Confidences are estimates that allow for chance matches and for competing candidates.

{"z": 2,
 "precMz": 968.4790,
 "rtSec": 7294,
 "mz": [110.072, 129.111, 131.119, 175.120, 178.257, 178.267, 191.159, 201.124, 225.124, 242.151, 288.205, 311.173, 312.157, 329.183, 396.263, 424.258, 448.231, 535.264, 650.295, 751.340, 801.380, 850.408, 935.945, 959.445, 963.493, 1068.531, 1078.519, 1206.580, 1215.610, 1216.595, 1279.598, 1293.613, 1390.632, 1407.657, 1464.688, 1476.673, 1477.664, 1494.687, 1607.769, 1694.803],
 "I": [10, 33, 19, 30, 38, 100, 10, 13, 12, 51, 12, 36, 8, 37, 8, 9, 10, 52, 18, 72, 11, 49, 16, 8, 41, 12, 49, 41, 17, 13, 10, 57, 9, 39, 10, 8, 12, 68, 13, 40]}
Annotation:
  175.120 y1
  448.231 y3
  535.264 y4
  650.295 y5
  751.340 y6
  850.408 y7
  963.493 y8
  1078.519 y9
  1206.580 y10
  1293.613 y11
  1407.657 y12
  1494.687 y13
  1607.769 y14
  1694.803 y15
  242.151 b2
  329.183 b3
  1390.632 y12-17
  1476.673 y13-18
  1477.664 y13-17
  225.124 b2-17
  311.173 b3-18
  312.157 b3-17
  424.258 b4-18
  1068.531 b10-18
  201.124 int(SL)
Candidate peptides:
  LQSLSNSQDLVTDSSWR [0.99]
Elemental formula: C81H130N24O31
Theoretical neutral mass: 1934.9334 Da
Explained intensity: 71%
Backbone bonds with an ion: 14 of 16
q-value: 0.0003
Source protein: histidine kinase (tcrY, Q2K546)
Neutral mass: 1934.943 Da

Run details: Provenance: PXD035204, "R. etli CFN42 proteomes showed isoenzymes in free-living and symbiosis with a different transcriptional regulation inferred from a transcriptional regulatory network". Taxon: Rhizobium etli CFN 42. The sample: strain: CFN42; material: bacteroids from root nodules; setting: symbiosis with Phaseolus vulgaris; time: 18 days post-inoculation. Cleavage enzyme: trypsin. MS instrument: LTQ | fragmentation: HCD.